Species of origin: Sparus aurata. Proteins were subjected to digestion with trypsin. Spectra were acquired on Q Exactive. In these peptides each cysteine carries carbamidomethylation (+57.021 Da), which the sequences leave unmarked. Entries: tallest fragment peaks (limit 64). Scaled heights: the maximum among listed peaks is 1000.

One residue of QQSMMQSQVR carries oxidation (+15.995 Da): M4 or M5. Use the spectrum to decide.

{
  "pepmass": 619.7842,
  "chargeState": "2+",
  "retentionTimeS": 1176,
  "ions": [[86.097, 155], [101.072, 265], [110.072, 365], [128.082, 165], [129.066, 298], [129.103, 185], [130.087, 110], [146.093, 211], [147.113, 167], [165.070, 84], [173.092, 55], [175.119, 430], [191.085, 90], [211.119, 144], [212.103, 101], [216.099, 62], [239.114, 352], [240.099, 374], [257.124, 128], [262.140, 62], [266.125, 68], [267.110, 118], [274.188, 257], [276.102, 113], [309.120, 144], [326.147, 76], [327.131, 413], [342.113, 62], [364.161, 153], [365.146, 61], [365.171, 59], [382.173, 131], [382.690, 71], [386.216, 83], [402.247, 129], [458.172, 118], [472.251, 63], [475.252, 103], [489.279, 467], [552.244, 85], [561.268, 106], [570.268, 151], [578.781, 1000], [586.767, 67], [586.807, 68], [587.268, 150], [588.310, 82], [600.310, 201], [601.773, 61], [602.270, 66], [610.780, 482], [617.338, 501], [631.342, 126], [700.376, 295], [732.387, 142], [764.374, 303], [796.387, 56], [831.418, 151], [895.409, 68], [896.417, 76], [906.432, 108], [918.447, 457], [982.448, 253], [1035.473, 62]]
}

The answer is M5, corresponding to QQSMM[+15.9949]QSQVR. Judged by y6(2+) at 382.690 and y6 at 764.374, the fit is to M5 and not to M4.

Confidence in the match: very strong, 99%
Peaks accounted for: {"a1": 101.072, "y1": 175.119, "internal QS": 216.099, "b2-18": 239.114, "b2-17": 240.099, "b2": 257.124, "y2": 274.188, "internal M[+15.9949]Q": 276.102, "b3-18": 326.147, "b3-17": 327.131, "y6(2+)": 382.690, "y3": 402.247, "b4-17": 458.172, "y4-17": 472.251, "y4": 489.279, "y5-17": 600.310, "parent-18(2+)": 610.780, "y5": 617.338, "y6-64": 700.376, "y6": 764.374, "y7-64": 831.418, "y7": 895.409, "y7 13C": 896.417, "y8-64": 918.447, "y8": 982.448}